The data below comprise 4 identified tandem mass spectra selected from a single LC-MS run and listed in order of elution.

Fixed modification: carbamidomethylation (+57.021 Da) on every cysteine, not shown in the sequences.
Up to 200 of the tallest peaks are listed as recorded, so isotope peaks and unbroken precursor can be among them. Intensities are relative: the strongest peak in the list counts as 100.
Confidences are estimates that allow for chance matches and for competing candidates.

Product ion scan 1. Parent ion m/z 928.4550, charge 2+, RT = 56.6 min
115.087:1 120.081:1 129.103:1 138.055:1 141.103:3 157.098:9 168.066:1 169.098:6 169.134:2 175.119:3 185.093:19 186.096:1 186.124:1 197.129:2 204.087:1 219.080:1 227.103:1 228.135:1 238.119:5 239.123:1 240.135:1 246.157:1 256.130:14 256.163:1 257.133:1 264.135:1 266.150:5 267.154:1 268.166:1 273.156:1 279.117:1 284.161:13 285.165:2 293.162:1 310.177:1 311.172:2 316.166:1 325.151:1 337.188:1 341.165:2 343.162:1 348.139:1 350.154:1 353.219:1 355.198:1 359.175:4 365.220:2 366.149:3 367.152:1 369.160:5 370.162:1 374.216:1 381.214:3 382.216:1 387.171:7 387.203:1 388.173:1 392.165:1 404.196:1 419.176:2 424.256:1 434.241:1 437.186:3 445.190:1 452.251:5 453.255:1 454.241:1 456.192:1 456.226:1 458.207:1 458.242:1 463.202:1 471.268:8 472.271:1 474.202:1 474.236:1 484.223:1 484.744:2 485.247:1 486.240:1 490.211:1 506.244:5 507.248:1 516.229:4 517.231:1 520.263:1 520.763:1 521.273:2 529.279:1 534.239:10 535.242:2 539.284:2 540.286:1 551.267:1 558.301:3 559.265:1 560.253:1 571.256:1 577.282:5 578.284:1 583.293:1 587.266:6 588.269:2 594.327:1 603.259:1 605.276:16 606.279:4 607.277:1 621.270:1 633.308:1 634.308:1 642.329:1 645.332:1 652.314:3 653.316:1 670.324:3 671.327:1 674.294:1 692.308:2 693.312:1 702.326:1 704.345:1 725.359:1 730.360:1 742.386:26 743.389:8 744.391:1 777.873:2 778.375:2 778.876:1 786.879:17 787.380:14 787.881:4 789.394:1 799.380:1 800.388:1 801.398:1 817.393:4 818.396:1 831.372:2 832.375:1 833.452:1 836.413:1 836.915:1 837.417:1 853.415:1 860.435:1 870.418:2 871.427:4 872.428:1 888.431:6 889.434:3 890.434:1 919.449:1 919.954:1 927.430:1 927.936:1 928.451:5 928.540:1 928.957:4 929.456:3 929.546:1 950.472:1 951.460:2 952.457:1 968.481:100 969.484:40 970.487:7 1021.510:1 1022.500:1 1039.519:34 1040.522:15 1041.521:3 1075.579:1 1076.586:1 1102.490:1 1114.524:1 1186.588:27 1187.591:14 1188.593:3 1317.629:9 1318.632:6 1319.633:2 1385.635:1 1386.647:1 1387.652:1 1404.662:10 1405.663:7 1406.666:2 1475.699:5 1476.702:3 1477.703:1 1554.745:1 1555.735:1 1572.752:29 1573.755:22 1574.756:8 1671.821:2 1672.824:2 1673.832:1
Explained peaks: y1 +R (175.119), y2 +A (246.157), y4 +GA (374.216), y5 +P (471.268), y6 +S (558.301), y7 +S (645.332), y8 +P (742.386), y9 +E (871.427), y10 +P (968.481), y10^2 (484.744), y11 +A (1039.519), y11^2 (520.263), y12 +F (1186.588), y13 +M (1317.629), y14 +S (1404.662), y15 +A (1475.699), y16 +P (1572.752), y16^2 (786.879), y17 +V (1671.821), y17^2 (836.413), b2 +SP (185.093), b3 +V (284.161), b4 +P (381.214), b5 +A (452.251), b6 +S (539.284), b7 +M (670.324), b8 +F (817.393), b9 +A (888.431), b11 +PE (1114.524), b14 +PSS (1385.635), y5-NH3 (454.241), y8-NH3 (725.359), y9-H2O (853.415), y10-H2O (950.472), y10-NH3 (951.460), y11-H2O (1021.510), y11-NH3 (1022.500), y14-H2O (1386.647), y16-H2O (1554.745), y16-NH3 (1555.735), y16-H2O^2 (777.873), b3-H2O (266.150), b5-H2O (434.241), b6-H2O (521.273), b7-H2O (652.314), b8-H2O (799.380), b9-H2O (870.418), a2 (157.098), a3 (256.163), a4 (353.219), a5 (424.256), a7 (642.329), a8 (789.394), a9 (860.435), prec-H2O^2 (919.449), prec^2 (928.451), internal-PA-CO (141.103), internal-PA (169.098), internal-PV-CO (169.134), internal-PV (197.129), internal-SM (219.080), internal-PE (227.103), internal-PAS-H2O (238.119), internal-PAS (256.130), internal-VPA (268.166), internal-MF (279.117), internal-FAP (316.166), internal-SMF-H2O (348.139), internal-MFA (350.154), internal-VPAS (355.198), internal-PVPA (365.220), internal-SMF (366.149), internal-PASM (387.171), internal-ASMF (437.186), internal-PASMF (534.239), internal-PVPASM (583.293), internal-PASMFA (605.276), imm F (120.081), b2 13C (186.096), internal-PAS-H2O 13C (239.123), internal-PAS 13C (257.133), b3-H2O 13C (267.154), b3 13C (285.165), internal-SMF 13C (367.152), b4 13C (382.216), internal-PASM 13C (388.173), b5 13C (453.255), y5 13C (472.271), y10^2 13C (485.247), y11^2 13C (520.763), internal-PASMF 13C (535.242), b6 13C (540.286), internal-PASMFA 13C (606.279), internal-PASMFA 13C2 (607.277), b7-H2O 13C (653.316), b7 13C (671.327), y8 13C (743.389), y8 13C2 (744.391), y16-H2O^2 13C (778.375), y16-H2O^2 13C2 (778.876), y16^2 13C (787.380), y16^2 13C2 (787.881), b8-H2O 13C (800.388), b8 13C (818.396), y17^2 13C (836.915), y17^2 13C2 (837.417), y9 13C (872.428), b9 13C (889.434), b9 13C2 (890.434), prec-H2O^2 13C (919.954), prec^2 13C (928.957), prec^2 13C2 (929.456), y10-NH3 13C (952.457), y10 13C (969.484), y10 13C2 (970.487), y11 13C (1040.522), y11 13C2 (1041.521), y12 13C (1187.591), y12 13C2 (1188.593), y13 13C (1318.632), y13 13C2 (1319.633), y14-H2O 13C (1387.652), y14 13C (1405.663), y14 13C2 (1406.666), y15 13C (1476.702), y15 13C2 (1477.703), y16 13C (1573.755), y16 13C2 (1574.756), y17 13C (1672.824), y17 13C2 (1673.832)
Suggested sequence: SPVPASMFAPEPSSPGAAR
Est. probability: 0.99
Alternatives: none
Elemental formula: C81H126N22O26S
Calculated monoisotopic mass: 1854.8934 Da
Source protein: GTP-binding protein 1 (GTPBP1, O00178)
Precursor neutral mass: 1854.895 Da

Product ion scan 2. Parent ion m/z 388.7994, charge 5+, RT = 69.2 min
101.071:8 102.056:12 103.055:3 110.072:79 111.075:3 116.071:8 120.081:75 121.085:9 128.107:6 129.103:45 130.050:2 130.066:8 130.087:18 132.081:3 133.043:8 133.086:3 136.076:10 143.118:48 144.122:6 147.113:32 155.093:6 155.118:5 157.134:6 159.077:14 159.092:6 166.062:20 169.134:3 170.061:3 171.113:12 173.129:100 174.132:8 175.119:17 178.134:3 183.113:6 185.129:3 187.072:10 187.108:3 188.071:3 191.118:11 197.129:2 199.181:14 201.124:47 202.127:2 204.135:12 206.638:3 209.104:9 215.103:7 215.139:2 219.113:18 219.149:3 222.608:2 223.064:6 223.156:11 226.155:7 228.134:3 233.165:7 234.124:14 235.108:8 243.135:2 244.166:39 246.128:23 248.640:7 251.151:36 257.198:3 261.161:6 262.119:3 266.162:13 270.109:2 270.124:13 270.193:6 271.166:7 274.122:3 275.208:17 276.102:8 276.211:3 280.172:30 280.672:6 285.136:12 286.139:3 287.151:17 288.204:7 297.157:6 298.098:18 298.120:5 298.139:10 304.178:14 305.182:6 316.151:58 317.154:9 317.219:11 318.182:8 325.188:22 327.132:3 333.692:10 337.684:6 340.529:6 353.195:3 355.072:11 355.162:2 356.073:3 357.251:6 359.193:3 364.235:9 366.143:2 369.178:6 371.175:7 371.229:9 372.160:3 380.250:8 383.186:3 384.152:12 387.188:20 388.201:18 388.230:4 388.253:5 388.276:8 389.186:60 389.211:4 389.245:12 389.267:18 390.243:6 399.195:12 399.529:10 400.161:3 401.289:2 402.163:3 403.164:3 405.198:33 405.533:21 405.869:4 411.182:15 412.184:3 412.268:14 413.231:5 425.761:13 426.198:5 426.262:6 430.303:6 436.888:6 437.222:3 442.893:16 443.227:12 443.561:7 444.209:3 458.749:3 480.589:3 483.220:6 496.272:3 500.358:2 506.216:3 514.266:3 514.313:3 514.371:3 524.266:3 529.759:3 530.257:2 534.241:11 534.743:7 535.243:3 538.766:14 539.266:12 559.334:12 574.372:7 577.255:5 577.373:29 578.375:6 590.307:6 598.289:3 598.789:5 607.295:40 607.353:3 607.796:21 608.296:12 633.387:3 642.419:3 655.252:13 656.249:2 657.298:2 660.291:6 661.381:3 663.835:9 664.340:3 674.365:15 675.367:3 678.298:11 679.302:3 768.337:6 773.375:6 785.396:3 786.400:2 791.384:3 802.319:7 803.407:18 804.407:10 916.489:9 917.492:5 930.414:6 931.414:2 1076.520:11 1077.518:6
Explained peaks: y1 +K (147.113), y2 +K (275.208), y3 +H (412.268), y3^2 (206.638), y4 +F (559.334), y4^2 (280.172), y5 +D (674.365), y5^2 (337.684), y6 +E (803.407), y7 +I (916.489), y7^2 (458.749), y8 +C (1076.520), y8^2 (538.766), y9^2 +H (607.295), y9^3 (405.198), y10^2 +I (663.835), y10^3 (442.893), y11^3 +L (480.589), b2 +TV (201.124), b3 +D (316.151), b4 +A (387.188), b5 +G (444.209), y1-H2O (129.103), y1-NH3 (130.087), y2-H2O (257.198), y6-H2O (785.396), y8-H2O^2 (529.759), y9-H2O^2 (598.289), b2-H2O (183.113), b3-H2O (298.139), b4-H2O (369.178), b5-H2O (426.198), b6-H2O (483.220), a2 (173.129), a4 (359.193), internal-GL-CO (143.118), internal-DA-CO (159.077), internal-GL (171.113), internal-DA (187.072), internal-VD-CO (187.108), internal-VD (215.103), internal-IE-CO (215.139), internal-IH-CO (223.156), internal-GGL (228.134), internal-IE (243.135), internal-CI-CO (246.128), internal-IH (251.151), internal-HK (266.162), internal-CI (274.122), internal-FH (285.136), internal-VDA (286.139), internal-HC (298.098), internal-LIH (364.235), internal-DFH (400.161), internal-CIE (403.164), internal-IHC (411.182), internal-FHK (413.231), internal-LIHC (524.266), imm E (102.056), imm H (110.072), imm F (120.081), imm C(cam) (133.043), imm H 13C (111.075), imm F 13C (121.085), internal-GL-CO 13C (144.122), a2 13C (174.132), b2 13C (202.127), y2 13C (276.211), y4^2 13C (280.672), b3 13C (317.154), y9^3 13C (405.533), y9^3 13C2 (405.869), internal-IHC 13C (412.184), y10^3 13C (443.227), y10^3 13C2 (443.561), y8-H2O^2 13C (530.257), y8^2 13C (539.266), y9^2 13C (607.796), y9^2 13C2 (608.296), y10^2 13C (664.340), y5 13C (675.367), y6-H2O 13C (786.400), y6 13C (804.407), y7 13C (917.492), y8 13C (1077.518)
Suggested sequence: TVDAGGLIHCIEDFHKK
Est. probability: 0.99
Alternatives: none
Elemental formula: C85H134N24O26S
Calculated monoisotopic mass: 1938.9622 Da
Source protein: Lipoma-preferred partner (LPP, Q93052)
Precursor neutral mass: 1938.961 Da

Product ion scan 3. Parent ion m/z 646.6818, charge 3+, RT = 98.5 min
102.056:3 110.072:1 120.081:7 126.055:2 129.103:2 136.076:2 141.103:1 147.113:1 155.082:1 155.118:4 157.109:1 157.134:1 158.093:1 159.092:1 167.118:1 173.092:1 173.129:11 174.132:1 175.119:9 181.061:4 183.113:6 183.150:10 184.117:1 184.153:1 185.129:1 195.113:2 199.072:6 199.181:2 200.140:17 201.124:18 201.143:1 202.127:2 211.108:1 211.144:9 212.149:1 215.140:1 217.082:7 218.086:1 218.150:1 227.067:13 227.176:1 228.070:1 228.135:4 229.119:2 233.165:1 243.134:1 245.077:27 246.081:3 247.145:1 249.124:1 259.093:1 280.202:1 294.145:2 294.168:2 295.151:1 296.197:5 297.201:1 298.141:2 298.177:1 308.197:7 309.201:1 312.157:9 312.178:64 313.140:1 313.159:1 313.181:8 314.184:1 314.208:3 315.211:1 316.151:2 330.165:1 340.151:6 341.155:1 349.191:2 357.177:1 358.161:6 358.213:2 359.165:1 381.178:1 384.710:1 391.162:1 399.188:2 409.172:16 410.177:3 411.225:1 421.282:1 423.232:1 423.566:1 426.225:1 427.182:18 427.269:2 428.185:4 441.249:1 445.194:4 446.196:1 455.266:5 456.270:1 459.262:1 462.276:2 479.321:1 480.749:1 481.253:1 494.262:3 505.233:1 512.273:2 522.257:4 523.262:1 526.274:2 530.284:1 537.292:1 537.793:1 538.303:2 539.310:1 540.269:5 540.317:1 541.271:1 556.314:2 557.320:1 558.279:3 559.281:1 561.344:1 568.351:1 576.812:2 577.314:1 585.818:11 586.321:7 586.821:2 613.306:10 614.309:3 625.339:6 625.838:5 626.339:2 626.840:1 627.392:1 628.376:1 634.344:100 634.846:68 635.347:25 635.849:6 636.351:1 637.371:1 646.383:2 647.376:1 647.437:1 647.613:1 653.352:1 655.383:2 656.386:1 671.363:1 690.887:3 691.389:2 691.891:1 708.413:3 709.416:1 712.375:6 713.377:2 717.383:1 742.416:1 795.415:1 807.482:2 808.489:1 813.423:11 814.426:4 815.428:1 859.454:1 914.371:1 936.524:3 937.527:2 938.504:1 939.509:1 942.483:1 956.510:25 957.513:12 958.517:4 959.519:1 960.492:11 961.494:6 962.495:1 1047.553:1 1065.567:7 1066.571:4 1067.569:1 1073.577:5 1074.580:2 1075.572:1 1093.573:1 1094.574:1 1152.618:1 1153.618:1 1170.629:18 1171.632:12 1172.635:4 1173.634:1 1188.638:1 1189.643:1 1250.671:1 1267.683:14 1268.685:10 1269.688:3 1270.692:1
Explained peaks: y1 +R (175.119), y2 +H (312.178), y4 +VD (526.274), y5 +S (613.306), y6 +V (712.375), y7 +T (813.423), y8 +F (960.492), y8^2 (480.749), y9 +L (1073.577), y9^2 (537.292), y10 +P (1170.629), y10^2 (585.818), y11 +P (1267.683), y11^2 (634.344), y12^2 +I (690.887), b2 +ED (245.077), b3 +I (358.161), b4 +S (445.194), b5 +I (558.279), b6 +I (671.363), y1-H2O (157.109), y1-NH3 (158.093), y2-H2O (294.168), y7-H2O (795.415), y8-H2O (942.483), y10-H2O (1152.618), y10-H2O^2 (576.812), y11-H2O^2 (625.339), b2-H2O (227.067), b3-H2O (340.151), b4-H2O (427.182), b5-H2O (540.269), b6-H2O (653.352), a1 (102.056), a2 (217.082), a3 (330.165), a5 (530.284), internal-PP-CO (167.118), internal-IS-CO (173.129), internal-IS-H2O (183.113), internal-IP-CO (183.150), internal-PP (195.113), internal-II-CO (199.181), internal-IS (201.124), internal-IP (211.144), internal-II (227.176), internal-DI (229.119), internal-FT (249.124), internal-ISI-H2O (296.197), internal-DIS-H2O (298.141), internal-IPP (308.197), internal-ISI (314.208), internal-DIS (316.151), internal-PLF (358.213), internal-IIPP (421.282), internal-PPLF (455.266), internal-PLFT (459.262), internal-PPLFT (556.314), internal-PPLFTV (655.383), imm H (110.072), imm F (120.081), internal-IS-CO 13C (174.132), internal-IS-H2O 13C (184.117), internal-IP-CO 13C (184.153), internal-IS 13C (202.127), internal-IP 13C (212.149), a2 13C (218.086), b2-H2O 13C (228.070), b2 13C (246.081), internal-ISI-H2O 13C (297.201), internal-IPP 13C (309.201), y2 13C (313.181), y2 13C2 (314.184), internal-ISI 13C (315.211), b3-H2O 13C (341.155), b3 13C (359.165), b4-H2O 13C (428.185), b4 13C (446.196), internal-PPLF 13C (456.270), y8^2 13C (481.253), y9^2 13C (537.793), b5-H2O 13C (541.271), internal-PPLFT 13C (557.320), b5 13C (559.281), y10-H2O^2 13C (577.314), y10^2 13C (586.321), y10^2 13C2 (586.821), y5 13C (614.309), y11-H2O^2 13C (625.838), y11-H2O^2 13C2 (626.339), y11-H2O^2 13C3 (626.840), y11^2 13C (634.846), y11^2 13C2 (635.347), y11^2 13C3 (635.849), internal-PPLFTV 13C (656.386), y12^2 13C (691.389), y12^2 13C2 (691.891), y6 13C (713.377), y7 13C (814.426), y7 13C2 (815.428), y8 13C (961.494), y8 13C2 (962.495), y9 13C (1074.580), y10-H2O 13C (1153.618), y10 13C (1171.632), y10 13C2 (1172.635), y10 13C3 (1173.634), y11 13C (1268.685), y11 13C2 (1269.688), y11 13C3 (1270.692)
Suggested sequence: EDISIIPPLFTVSVDHR
Est. probability: 0.99
Alternatives: none
Elemental formula: C88H140N22O27
Calculated monoisotopic mass: 1937.0258 Da
Source protein: Translocon-associated protein subunit delta (SSR4, P51571)
Precursor neutral mass: 1937.024 Da

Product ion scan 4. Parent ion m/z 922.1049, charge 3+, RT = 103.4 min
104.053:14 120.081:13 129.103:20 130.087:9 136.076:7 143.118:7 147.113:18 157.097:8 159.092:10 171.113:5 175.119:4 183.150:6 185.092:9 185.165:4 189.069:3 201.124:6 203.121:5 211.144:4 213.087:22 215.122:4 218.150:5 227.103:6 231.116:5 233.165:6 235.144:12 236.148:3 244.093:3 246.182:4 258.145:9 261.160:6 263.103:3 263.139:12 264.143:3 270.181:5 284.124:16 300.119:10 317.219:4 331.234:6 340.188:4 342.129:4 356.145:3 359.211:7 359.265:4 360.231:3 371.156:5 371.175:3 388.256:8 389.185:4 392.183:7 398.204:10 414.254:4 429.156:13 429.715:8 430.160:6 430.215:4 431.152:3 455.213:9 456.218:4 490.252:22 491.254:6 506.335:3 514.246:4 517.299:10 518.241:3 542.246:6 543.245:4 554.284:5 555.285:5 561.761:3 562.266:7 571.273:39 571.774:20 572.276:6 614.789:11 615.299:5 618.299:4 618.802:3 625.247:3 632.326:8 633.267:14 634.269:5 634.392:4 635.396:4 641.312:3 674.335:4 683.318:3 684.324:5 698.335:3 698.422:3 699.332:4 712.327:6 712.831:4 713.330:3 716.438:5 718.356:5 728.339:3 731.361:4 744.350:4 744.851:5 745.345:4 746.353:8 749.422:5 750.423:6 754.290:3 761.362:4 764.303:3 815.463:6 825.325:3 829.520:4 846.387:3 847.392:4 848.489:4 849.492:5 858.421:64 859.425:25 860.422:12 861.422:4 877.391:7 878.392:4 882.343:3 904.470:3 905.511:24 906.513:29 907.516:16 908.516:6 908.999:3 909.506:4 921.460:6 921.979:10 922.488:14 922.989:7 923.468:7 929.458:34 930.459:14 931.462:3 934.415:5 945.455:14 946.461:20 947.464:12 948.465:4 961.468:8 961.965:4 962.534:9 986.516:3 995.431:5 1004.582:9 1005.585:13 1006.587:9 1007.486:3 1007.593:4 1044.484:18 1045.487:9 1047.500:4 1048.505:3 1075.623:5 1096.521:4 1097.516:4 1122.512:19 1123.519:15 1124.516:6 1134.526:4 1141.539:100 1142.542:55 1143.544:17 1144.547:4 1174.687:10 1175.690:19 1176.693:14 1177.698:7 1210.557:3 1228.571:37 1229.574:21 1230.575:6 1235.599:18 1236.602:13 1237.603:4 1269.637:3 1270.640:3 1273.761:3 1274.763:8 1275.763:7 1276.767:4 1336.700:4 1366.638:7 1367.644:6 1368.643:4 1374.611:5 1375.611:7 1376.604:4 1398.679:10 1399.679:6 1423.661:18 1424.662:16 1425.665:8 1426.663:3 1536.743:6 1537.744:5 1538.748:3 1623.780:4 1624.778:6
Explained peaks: y1 +K (147.113), y3 +GI (317.219), y4 +A (388.256), y5 +E (517.299), y6 +D (632.326), y7 +E (761.362), y8 +P (858.421), y8^2 (429.715), y9 +A (929.458), y10 +D (1044.484), y11 +P (1141.539), y11^2 (571.273), y12 +S (1228.571), y12^2 (614.789), y14 +GL (1398.679), b3 +KMV (359.211), b4 +M (490.252), b6 +PS (674.335), b8 +WF (1007.486), b9 +D (1122.512), b9^2 (561.761), b10 +L (1235.599), b10^2 (618.299), b11 +M (1366.638), b12 +G (1423.661), b12^2 (712.327), b13 +L (1536.743), b14 +S (1623.780), y1-H2O (129.103), y1-NH3 (130.087), y6-NH3 (615.299), y11-H2O^2 (562.266), y12-H2O (1210.557), y16-H2O (1624.778), internal-GL-CO (143.118), internal-PS-CO (157.097), internal-GL (171.113), internal-PS (185.092), internal-MG (189.069), internal-LS (201.124), internal-MV-CO (203.121), internal-PD (213.087), internal-PE (227.103), internal-MV (231.116), internal-GLS (258.145), internal-FD (263.103), internal-PDA (284.124), internal-SPD (300.119), internal-PED (342.129), internal-SPDA (371.156), internal-PSW (371.175), internal-MGLS (389.185), internal-PSWF (518.241), internal-PDAPED (625.247), internal-PSWFD (633.267), internal-PSWFDL (746.353), imm M (104.053), imm F (120.081), imm W (159.092), y8^2 13C (430.215), b4 13C (491.254), y11^2 13C (571.774), y11^2 13C2 (572.276), b10^2 13C (618.802), internal-PSWFD 13C (634.269), b12^2 13C (712.831), b12^2 13C2 (713.330), y8 13C (859.425), y8 13C2 (860.422), y8 13C3 (861.422), y9 13C (930.459), y9 13C2 (931.462), y10 13C (1045.487), b9 13C (1123.519), b9 13C2 (1124.516), y11 13C (1142.542), y11 13C2 (1143.544), y11 13C3 (1144.547), y12 13C (1229.574), y12 13C2 (1230.575), b10 13C (1236.602), b10 13C2 (1237.603), b11 13C (1367.644), b11 13C2 (1368.643), y14 13C (1399.679), b12 13C (1424.662), b12 13C2 (1425.665), b12 13C3 (1426.663), b13 13C (1537.744), b13 13C2 (1538.748)
Suggested sequence: KMVMPSWFDLMGLSPDAPEDEAGIK
Est. probability: 0.99
Alternatives: none
Elemental formula: C123H190N28O38S3
Calculated monoisotopic mass: 2763.2958 Da
Source protein: Acyl-protein thioesterase 2 (LYPLA2, O95372)
Precursor neutral mass: 2763.293 Da

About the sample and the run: Material from Homo sapiens was analysed. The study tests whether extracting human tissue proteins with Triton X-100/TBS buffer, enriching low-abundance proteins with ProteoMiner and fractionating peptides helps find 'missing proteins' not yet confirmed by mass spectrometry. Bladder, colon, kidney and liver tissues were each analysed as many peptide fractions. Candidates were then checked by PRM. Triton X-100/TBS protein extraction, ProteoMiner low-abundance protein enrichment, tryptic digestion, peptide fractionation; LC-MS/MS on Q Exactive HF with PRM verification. Peptides were fragmented with HCD.